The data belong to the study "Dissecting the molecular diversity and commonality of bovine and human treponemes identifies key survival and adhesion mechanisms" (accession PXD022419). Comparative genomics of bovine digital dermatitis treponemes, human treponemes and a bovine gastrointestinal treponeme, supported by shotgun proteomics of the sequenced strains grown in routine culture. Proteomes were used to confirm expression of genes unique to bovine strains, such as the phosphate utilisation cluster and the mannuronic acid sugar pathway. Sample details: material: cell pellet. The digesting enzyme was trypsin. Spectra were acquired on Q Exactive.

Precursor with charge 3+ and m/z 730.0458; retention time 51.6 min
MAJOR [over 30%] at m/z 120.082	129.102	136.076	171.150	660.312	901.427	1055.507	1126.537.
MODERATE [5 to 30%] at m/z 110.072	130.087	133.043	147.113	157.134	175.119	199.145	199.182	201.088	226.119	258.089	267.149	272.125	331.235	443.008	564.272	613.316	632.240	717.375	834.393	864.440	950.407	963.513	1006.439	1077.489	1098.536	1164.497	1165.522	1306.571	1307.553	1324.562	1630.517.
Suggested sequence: VVAHQHGGDPGAVVFDAAEAIK (strong)
Modified residues: none | Elemental formula: C97H150N28O30 | Calculated monoisotopic mass: 2187.1073 Da | Bonds covered: 9 of 21 | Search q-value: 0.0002 | Source protein: Signal recognition particle-docking protein FtsY (ftsY, A0A0B7GXF9) | Precursor neutral mass: 2187.116 Da | Order not fixed by the main ion series: A3-D9, P10-G11, D16-E19, A20-I21
Assigned peaks:
immonium F 120.082
b11 1055.507
b9 901.427
b12 1126.537
y1-H2O 129.102
a2 171.150
immonium H 110.072
y1 147.113
y8 864.440
y1-NH3 130.087
internal-PGA 226.119
y3 331.235
y7 717.375
y9 963.513
b2 199.145
internal-AAE 272.125
internal-AE 201.088
b13^2 613.316